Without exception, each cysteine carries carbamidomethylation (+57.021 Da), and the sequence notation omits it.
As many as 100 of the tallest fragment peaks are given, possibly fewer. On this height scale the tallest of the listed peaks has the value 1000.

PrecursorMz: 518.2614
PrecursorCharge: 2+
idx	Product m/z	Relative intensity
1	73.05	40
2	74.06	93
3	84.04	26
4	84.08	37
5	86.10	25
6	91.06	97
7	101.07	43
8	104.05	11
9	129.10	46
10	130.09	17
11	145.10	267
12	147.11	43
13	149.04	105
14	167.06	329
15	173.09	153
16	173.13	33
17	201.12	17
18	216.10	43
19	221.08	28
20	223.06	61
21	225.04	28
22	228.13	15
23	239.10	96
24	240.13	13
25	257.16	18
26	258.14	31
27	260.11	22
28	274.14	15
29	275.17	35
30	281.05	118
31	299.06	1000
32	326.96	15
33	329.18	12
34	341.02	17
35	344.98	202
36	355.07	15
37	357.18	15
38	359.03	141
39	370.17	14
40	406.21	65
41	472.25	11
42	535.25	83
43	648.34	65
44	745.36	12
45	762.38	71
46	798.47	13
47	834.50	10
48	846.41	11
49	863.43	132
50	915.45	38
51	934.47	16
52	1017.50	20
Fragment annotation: 145.10 [a2], 173.09 [b2], 863.43 [y7], 74.06 [a1], 535.25 [y4], 762.38 [y6], 648.34 [y5], 406.21 [y3], 129.10 [y1-H2O], 101.07 [imm. Q], 147.11 [y1], 84.08 [imm. K-NH3], 275.17 [y2], 258.14 [y2-NH3], 84.04 [imm. E-H2O], 86.10 [imm. L/I], 257.16 [y2-H2O], 130.09 [y1-NH3], 934.47 [y8], 357.18 [int(NIE)], 274.14 [b3], 370.17 [b4-H2O], 745.36 [y6-NH3], 329.18 [int(TNI)], 846.41 [y7-NH3], 104.05 [imm. M]
Top hit: TATNIEMQK (secure, 99%)
PTMs: none
Molecular formula: C42H74N12O16S
Error: +1.5 ppm
Matched intensity: 35%
Bond coverage: 8 of 8
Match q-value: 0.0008
Source protein: Uncharacterized protein (NVIE_016740, A0A060HS03)
Species: Nitrososphaera viennensis
Neutral mass: 1034.508 Da
Specificity: one end was not made by the enzyme
Order taken from the database: none

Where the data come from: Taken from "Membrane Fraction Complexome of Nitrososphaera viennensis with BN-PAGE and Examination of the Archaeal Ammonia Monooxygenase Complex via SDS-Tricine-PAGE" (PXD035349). The sample analysed here came from Nitrososphaera viennensis EN76. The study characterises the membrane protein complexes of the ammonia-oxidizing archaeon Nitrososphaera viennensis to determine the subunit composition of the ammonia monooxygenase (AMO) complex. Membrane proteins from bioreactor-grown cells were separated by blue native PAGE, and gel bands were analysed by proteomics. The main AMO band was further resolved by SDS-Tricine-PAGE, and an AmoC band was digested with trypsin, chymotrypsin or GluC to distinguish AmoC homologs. Sample conditions: strain: EN76; material: membrane fraction; medium: freshwater medium with ammonium chloride and pyruvate; setting: continuous bioreactor culture; extract: n-dodecyl-beta-D-maltoside solubilised membrane proteins, gel bands. Cleavage enzyme: trypsin. Spectrometer: Q Exactive HF. Multiply charged fragments may be listed at their singly charged m/z, since the data were charge-deconvoluted.